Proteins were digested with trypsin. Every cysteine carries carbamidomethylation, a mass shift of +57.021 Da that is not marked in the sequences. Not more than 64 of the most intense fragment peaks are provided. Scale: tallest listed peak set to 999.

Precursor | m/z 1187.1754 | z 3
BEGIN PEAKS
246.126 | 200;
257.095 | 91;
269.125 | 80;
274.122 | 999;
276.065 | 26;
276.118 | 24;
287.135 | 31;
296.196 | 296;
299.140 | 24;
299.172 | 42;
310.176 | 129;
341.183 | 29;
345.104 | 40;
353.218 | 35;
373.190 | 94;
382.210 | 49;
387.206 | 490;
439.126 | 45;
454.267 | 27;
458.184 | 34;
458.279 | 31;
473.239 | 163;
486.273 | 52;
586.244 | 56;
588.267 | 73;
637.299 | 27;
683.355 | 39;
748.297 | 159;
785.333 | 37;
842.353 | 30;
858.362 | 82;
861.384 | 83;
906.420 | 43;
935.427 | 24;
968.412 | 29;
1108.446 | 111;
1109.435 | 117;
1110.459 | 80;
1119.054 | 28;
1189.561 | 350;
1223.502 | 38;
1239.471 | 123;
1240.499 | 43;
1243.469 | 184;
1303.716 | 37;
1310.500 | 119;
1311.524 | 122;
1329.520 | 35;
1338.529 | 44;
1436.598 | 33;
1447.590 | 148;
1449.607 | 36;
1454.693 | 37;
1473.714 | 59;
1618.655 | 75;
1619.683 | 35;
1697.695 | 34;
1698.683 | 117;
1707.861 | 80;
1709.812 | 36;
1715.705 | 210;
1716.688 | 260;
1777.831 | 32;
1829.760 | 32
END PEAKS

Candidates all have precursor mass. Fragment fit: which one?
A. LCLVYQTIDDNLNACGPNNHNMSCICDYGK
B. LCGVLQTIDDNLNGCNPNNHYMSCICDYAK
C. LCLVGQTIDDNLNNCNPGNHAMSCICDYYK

Answer: C (LCLVGQTIDDNLNNCNPGNHAMSCICDYYK). A count of matched b and y ions gives 4 for A, 4 for B and 17 for C.

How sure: 99%
Interpreted peaks:
246.13  a2
269.13  int(NPG)
274.12  b2
276.07  int(CD)
287.14  int(GQT)
310.18  y2
345.10  int(DDN)
373.19  int(CLV)
387.21  b3
439.13  int(CDY)
458.28  a4
473.24  y3
486.27  b4
588.27  y4
748.30  y5
858.36  y14²⁺
861.38  y6
1108.45  y8
1109.44  y18²⁺
1239.47  y9
1310.50  y10
1329.52  y22-NH3²⁺
1436.60  y24-NH3²⁺
1447.59  y11
1618.66  y13
1697.70  y14-H2O
1698.68  y14-NH3
1715.71  y14
1829.76  y15